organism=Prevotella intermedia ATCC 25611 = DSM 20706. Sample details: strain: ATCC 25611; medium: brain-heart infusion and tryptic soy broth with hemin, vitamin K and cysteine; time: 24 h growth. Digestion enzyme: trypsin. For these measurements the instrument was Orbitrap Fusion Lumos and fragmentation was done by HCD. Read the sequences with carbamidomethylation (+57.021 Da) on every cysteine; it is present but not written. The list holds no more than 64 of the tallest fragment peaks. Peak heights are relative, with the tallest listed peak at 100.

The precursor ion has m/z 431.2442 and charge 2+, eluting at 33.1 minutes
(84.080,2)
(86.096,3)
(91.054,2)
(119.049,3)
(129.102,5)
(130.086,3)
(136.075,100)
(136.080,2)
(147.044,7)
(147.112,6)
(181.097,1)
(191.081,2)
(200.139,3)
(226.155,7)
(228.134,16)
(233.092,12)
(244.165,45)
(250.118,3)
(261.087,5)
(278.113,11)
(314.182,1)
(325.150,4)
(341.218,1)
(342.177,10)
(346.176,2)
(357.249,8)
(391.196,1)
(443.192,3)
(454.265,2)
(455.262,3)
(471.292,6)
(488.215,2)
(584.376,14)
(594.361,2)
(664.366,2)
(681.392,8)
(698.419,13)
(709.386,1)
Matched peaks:
  136.075 imm. Y
  244.165 y2
  228.134 NL internal
  584.376 y5
  698.419 y6
  278.113 b2
  342.177 NLN internal
  357.249 y3
  681.392 y6-NH3
  226.155 y2-H2O
  147.112 y1
  471.292 y4
  261.087 b2-NH3
  129.102 y1-H2O
  455.262 NLNL internal
  200.139 NL-CO internal
  86.096 imm. L/I
  250.118 a2
  130.086 y1-NH3
  84.080 imm. K-NH3
  454.265 y4-NH3
  488.215 b4-NH3
  341.218 LNL internal
  391.196 b3
Best candidate: YNLNLPK
Reliability: 99%
Also possible: none found
PTMs: none; Elemental formula: C40H64N10O11; Error: -2.0 ppm; Explained intensity: 86%; Measured neutral mass: 860.474 Da; Order not fixed by the main ion series: none